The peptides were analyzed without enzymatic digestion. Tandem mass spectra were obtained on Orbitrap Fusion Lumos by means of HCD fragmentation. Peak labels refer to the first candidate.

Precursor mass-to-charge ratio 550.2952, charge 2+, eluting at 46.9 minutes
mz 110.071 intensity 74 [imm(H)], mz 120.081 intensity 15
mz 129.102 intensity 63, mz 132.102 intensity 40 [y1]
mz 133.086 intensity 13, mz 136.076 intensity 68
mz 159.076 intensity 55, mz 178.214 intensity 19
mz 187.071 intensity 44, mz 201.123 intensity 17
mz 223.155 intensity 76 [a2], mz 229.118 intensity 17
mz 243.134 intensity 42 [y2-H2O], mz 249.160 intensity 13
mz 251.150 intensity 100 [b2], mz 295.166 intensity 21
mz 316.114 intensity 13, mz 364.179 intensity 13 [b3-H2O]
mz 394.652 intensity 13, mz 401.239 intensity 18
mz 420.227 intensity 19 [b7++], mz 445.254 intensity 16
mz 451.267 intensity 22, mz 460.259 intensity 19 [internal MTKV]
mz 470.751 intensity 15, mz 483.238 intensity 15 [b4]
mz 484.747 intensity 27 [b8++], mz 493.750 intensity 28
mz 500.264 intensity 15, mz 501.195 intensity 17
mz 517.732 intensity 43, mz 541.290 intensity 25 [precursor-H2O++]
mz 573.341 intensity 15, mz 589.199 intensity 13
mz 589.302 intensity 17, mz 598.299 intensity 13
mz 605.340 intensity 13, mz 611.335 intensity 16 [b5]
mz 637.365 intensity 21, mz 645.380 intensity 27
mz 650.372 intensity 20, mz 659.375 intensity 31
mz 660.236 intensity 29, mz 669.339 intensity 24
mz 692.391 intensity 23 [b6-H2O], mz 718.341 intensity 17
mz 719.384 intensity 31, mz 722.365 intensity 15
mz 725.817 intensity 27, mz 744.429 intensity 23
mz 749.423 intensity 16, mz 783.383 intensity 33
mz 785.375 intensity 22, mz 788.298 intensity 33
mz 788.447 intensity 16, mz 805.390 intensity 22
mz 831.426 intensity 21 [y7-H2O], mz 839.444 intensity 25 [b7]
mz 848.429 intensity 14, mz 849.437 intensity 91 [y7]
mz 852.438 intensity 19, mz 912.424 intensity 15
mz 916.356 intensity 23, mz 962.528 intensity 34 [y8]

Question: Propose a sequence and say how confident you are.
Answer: HLMTKVEEL [99%]

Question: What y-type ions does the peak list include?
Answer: y1, y7 and y8.